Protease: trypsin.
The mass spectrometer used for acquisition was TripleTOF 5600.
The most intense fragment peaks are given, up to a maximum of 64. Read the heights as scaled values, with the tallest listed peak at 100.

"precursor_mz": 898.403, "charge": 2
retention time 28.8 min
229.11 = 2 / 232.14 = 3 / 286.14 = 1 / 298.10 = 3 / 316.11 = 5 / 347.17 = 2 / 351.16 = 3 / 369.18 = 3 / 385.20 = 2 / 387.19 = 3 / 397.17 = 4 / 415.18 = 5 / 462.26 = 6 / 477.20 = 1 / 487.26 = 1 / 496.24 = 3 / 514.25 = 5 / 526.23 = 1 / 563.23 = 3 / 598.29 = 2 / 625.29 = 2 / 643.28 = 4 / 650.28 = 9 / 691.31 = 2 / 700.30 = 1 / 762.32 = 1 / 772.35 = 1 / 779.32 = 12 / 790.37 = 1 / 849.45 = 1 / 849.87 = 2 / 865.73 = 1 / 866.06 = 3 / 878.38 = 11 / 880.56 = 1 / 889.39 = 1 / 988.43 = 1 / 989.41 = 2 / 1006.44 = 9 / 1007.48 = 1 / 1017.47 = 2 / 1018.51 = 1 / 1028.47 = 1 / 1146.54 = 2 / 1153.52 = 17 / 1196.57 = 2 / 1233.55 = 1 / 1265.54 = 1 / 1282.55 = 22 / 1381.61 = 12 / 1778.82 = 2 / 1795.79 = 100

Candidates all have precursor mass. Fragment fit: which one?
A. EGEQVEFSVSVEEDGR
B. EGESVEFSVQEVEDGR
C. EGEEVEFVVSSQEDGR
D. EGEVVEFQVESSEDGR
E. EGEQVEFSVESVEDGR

(D)
Matches among the b and y ions: 3 for A, 3 for B, 4 for C, 18 for D and 3 for E.

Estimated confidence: high
Fragment matches: 232.14 y2+; 347.17 y3+; 563.23 y5+; 650.28 y6+; 779.32 y7+; 878.38 y8+; 1006.44 y9+; 1153.52 y10+; 1282.55 y11+; 1381.61 y12+; 691.31 y12++; 316.11 b3+; 415.18 b4+; 514.25 b5+; 643.28 b6+; 790.37 b7+; 1146.54 b10+; 1233.55 b11+; 988.43 y9-H2O+; 989.41 y9-NH3+; 1265.54 y11-NH3+; 298.10 b3-H2O+; 397.17 b4-H2O+; 496.24 b5-H2O+; 625.29 b6-H2O+; 772.35 b7-H2O+; 387.19 a4+; 889.39 prec-H2O++; 1795.79 prec+